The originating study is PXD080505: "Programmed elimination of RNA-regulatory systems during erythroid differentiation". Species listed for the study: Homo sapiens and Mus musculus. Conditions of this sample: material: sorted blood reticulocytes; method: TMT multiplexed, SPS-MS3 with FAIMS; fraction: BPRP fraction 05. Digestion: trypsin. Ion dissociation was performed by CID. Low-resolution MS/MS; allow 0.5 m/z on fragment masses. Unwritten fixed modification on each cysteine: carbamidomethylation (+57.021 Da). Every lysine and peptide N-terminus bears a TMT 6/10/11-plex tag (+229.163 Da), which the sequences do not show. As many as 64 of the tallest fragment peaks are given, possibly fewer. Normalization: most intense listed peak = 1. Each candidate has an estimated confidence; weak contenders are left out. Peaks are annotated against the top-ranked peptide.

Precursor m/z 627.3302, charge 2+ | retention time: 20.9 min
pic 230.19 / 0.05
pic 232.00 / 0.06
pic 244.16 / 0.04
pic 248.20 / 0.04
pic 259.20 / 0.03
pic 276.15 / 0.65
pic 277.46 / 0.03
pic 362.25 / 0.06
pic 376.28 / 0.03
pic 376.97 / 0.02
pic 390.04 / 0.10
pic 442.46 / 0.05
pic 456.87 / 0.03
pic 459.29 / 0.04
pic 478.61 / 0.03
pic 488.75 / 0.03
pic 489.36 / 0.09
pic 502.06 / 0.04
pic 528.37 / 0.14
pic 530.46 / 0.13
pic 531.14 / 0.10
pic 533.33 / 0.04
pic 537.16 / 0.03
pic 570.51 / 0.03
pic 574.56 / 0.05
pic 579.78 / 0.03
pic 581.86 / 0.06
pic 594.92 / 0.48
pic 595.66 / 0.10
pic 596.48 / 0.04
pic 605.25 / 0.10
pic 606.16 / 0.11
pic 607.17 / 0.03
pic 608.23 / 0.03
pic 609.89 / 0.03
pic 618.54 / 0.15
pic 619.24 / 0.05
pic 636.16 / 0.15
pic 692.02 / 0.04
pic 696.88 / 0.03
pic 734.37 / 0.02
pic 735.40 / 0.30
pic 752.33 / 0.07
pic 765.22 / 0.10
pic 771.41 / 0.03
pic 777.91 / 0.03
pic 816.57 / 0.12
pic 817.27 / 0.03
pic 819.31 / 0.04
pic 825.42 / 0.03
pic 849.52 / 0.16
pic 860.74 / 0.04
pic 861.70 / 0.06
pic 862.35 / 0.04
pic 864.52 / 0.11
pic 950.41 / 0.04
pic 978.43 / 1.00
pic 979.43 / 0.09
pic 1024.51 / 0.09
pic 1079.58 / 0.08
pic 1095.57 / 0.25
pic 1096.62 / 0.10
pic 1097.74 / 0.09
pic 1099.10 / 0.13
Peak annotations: y2 +TR (276.15), y6 (765.22), y7 +V (864.52), b1 +C (390.04), b2 +V (489.36), b3 +F (636.16), b4 +V (735.40), b5 +N (849.52), b6 +E (978.43), b7 +T (1079.58), y2-17 (259.20), a1 (362.25), b6+i (979.43)
Candidates:
#1 CVFVNETR (very high)
Elemental formula: C51[13C]4H89N14[15N]O16S; Monoisotopic mass: 1252.6437 Da; Backbone bonds with an ion: 7 of 7; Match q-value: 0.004; From protein: Cytosolic phospholipase A2 gamma (Pla2g4c, Q64GA5); Protein positions: 374-381